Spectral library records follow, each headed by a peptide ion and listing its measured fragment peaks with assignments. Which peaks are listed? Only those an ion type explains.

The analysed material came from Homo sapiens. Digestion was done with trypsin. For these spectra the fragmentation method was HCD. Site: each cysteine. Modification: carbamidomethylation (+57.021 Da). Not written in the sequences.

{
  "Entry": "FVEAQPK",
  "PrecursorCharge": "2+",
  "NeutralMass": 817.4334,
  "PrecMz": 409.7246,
  "mz_values": [101.072,120.081,129.103,130.087,147.113,219.149,226.155,244.166,247.145,355.199,443.263,554.295,572.306,671.375],
  "intensity_values": [0.086,1.000,0.327,0.174,0.305,0.564,0.060,0.451,0.079,0.051,0.080,0.082,0.428,0.128],
  "label": ["Imm-Q","Imm-F","y1-H2O","y1-NH3","y1","a2","y2-H2O","y2","b2","y3-NH3","y4","y5-H2O","y5","y6"]
}
Confidence: 99%

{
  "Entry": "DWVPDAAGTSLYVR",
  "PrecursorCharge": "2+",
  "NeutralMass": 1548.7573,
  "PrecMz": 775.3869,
  "mz_values": [136.076,175.119,185.092,213.088,274.119,284.101,284.126,302.114,355.160,401.183,566.296,575.299,624.834,637.364,738.419,795.436,866.481,937.513,1052.542,1149.590,1248.649],
  "intensity_values": [0.096,0.105,0.035,0.078,0.280,0.081,0.078,0.768,0.063,0.051,0.068,0.282,0.044,0.051,0.042,0.180,0.149,0.172,0.104,1.000,0.056],
  "label": ["Imm-Y","y1","int. PD-CO","int. PD","a2","b2-H2O","int. PDA","b2","int. PDAA","b3","y11-H2O(2+)","y11(2+)","y12(2+)","y5","y6","y7","y8","y9","y10","y11","y12"]
}
Confidence: 99%

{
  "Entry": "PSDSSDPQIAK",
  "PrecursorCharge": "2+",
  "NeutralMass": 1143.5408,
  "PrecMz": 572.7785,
  "mz_values": [101.072,129.103,130.087,147.113,157.097,185.092,218.150,226.119,282.109,300.119,331.234,339.203,387.153,410.240,556.347,589.211,758.403,814.325,845.442,960.465,1047.496],
  "intensity_values": [0.096,0.233,0.137,0.317,0.348,0.325,0.310,0.179,0.110,0.177,0.186,0.105,0.086,0.085,1.000,0.409,0.090,0.180,0.207,0.404,0.693],
  "label": ["Imm-Q","y1-H2O","y1-NH3","y1","a2","b2","y2","int. PQ","b3-H2O","b3","y3","int. PQI","b4","int. PQIA","y5","b6","y7","b8","y8","y9","y10"]
}
Confidence: 99%